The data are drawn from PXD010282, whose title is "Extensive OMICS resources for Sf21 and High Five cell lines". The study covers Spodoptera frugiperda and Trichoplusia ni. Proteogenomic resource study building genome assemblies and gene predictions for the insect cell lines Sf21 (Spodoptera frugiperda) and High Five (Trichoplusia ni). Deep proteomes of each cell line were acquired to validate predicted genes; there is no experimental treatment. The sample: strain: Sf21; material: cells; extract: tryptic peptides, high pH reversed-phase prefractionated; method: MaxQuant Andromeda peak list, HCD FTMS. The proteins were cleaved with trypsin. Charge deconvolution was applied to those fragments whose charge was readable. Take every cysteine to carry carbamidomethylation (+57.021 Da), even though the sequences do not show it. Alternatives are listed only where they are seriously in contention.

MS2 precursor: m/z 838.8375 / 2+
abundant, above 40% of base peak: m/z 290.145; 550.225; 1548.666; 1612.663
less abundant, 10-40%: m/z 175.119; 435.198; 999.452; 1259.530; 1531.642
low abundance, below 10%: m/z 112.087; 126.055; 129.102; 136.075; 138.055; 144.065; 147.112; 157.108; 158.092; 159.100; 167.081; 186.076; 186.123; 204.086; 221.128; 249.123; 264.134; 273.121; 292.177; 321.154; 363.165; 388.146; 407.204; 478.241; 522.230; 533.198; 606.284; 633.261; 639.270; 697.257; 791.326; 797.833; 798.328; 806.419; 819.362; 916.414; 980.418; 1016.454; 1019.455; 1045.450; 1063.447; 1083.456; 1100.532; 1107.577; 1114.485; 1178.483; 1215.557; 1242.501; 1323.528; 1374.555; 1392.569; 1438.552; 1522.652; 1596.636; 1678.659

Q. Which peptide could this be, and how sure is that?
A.
1. RYDDM(ox)PPM(ox)YADDR [99%]

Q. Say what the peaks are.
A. R-NH3 immonium (112.09), Y immonium (136.08), y1-H2O (157.11), y1-NH3 (158.09), y1 (175.12), y2-NH3 (273.12), y2 (290.15), a2 (292.18), y3-NH3 (388.15), a3 (407.20), b3 (435.20), a4 (522.23), b4-NH3 (533.20), b4 (550.23), b5-CH4SO (633.26), y5 (639.27), b5 (697.26), y7-CH4SO (819.36), y8-CH4SO (916.41), y8 (980.42), y9-CH4SO (1063.45), y10-CH4SO (1178.48), b11-CH4SO (1323.53), b12-CH4SO (1438.55)

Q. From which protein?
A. RNA-binding protein 4.1 isoform X1 (LOC118275408, A0A2H1V535, Spodoptera frugiperda), residues 194 to 206.